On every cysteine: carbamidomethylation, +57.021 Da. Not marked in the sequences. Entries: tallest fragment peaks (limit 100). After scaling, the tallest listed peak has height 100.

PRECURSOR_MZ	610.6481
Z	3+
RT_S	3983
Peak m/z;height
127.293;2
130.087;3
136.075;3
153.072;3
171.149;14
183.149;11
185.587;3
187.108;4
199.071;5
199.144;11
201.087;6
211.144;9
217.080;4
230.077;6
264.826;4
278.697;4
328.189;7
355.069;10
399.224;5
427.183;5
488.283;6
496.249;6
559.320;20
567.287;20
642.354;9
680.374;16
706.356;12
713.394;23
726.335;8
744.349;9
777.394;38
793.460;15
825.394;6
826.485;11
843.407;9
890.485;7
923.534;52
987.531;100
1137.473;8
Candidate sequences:
1. VVEAESEVPLAM[Oxidation]AEALR - almost certain, 99%
Calculated monoisotopic mass: 1828.9241 Da | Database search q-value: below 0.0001 | Species: Staphylococcus aureus | Measured neutral mass: 1828.922 Da
Explained peaks: [(488.283, "y4"), (559.320, "y5"), (706.356, "y6"), (777.394, "y7"), (890.485, "y8"), (987.531, "y9"), (199.144, "b2"), (328.189, "b3"), (399.224, "b4"), (744.349, "b7"), (843.407, "b8"), (642.354, "y6-CH4SO"), (713.394, "y7-CH4SO"), (826.485, "y8-CH4SO"), (923.534, "y9-CH4SO"), (726.335, "b7-H2O"), (825.394, "b8-H2O"), (171.149, "a2"), (183.149, "int PL-CO"), (199.071, "int ES-H2O"), (201.087, "int EA"), (211.144, "int PL"), (217.080, "int ES")]

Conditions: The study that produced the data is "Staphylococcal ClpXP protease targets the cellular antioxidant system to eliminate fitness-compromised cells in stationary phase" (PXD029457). Source organism: Staphylococcus aureus. Proteins were digested with trypsin. Instrument = Orbitrap Fusion Lumos.